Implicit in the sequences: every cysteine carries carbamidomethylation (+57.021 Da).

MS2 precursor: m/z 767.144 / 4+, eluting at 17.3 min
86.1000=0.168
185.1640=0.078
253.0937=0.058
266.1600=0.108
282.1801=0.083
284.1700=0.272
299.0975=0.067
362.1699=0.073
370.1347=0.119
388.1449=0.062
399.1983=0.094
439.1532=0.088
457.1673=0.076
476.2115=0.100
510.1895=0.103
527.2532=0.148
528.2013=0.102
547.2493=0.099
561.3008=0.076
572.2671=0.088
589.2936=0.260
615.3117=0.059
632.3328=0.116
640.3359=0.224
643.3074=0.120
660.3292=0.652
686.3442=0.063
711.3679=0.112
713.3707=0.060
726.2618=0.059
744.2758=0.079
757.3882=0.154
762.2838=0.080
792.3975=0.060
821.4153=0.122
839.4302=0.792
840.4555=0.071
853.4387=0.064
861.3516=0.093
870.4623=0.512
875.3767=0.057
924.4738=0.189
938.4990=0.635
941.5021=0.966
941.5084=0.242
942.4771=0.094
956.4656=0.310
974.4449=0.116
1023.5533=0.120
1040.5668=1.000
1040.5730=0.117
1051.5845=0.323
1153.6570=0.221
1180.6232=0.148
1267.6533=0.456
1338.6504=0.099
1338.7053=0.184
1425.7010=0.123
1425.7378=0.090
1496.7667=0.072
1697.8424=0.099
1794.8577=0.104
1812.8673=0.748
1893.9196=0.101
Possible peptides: {"APYTDLPIAVLVN(deam)GGSASASEIVAGALQDHK": "90%"}
Modifications: deamidation on N13 | Formula: C135H217N35O46 | Explained intensity: 49% | Cleavages seen: 19 of 30 | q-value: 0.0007 | Protein match: Peptidase S41 (AA973_06135, A0A1A9HCS9) | Position in protein: 280-310 | Observed mass: 3064.547 Da
Fragment matches: 839.4302 -> y8, 1812.8673 -> y19, 938.4990 -> y9, 1267.6533 -> y12, 1051.5845 -> y10, 956.4656 -> y20++, 284.1700 -> y2, 640.3359 -> y5, 924.4738 -> b9-H2O, 1338.7053 -> y13, 527.2532 -> y4, 1180.6232 -> y11, 821.4153 -> y8-H2O, 1023.5533 -> b10-H2O, 643.3074 -> b6-H2O, 711.3679 -> y6, 266.1600 -> y2-H2O, 1794.8577 -> y19-H2O, 1893.9196 -> y20-H2O, 1697.8424 -> y18, 942.4771 -> b9, 399.1983 -> y3, 1425.7378 -> b14, 282.1801 -> int. PIA, 362.1699 -> int. PYT, 1496.7667 -> y15, 853.4387 -> b8-H2O, 713.3707 -> y14++, 792.3975 -> y16++, 253.0937 -> int. DH

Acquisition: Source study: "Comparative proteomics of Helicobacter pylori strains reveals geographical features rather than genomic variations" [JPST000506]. Sample details: organism: Helicobacter pylori. enzyme=trypsin.